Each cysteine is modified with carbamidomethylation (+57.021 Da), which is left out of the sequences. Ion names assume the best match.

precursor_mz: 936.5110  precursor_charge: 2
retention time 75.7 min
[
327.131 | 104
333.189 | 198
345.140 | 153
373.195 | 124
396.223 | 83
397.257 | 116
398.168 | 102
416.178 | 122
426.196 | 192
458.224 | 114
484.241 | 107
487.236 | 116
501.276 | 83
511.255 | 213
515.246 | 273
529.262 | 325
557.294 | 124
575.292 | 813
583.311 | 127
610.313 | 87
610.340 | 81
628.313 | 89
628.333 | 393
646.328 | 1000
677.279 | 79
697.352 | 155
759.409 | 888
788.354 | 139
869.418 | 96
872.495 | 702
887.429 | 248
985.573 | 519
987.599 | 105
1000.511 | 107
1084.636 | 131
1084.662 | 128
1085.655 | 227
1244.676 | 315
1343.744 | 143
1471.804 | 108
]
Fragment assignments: {"333.189": "y(3) +GTR", "575.292": "y(6) +GGQ", "646.328": "y(7) +A", "759.409": "y(8) +L", "872.495": "y(9) +L", "985.573": "y(10) +L", "1084.636": "y(11) +V", "1244.676": "y(12) +C", "1343.744": "y(13) +V", "1471.804": "y(15) +GA", "458.224": "b(5)", "529.262": "b(6) +A", "628.333": "b(7) +V", "788.354": "b(8) +C", "887.429": "b(9) +V", "1000.511": "b(10) +L", "628.313": "y(7)-18", "511.255": "b(6)-18", "610.313": "b(7)-18", "869.418": "b(9)-18", "345.140": "int SEGA"}
Peptide matches: {"AISEGAVCVLLLAGGQGTR": 0.90}
Chemical formula: C79H138N24O26S
Precursor error: +7.5 ppm
Order taken from the database: A1-E4, G14-Q16, G17-R19

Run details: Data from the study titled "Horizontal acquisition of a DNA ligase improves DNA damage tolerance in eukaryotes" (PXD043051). Sampled organism(s): Adineta vaga. The sample: material: whole animal soluble protein extract. Proteolysis was carried out with trypsin. The measurements were made on timsTOF Pro.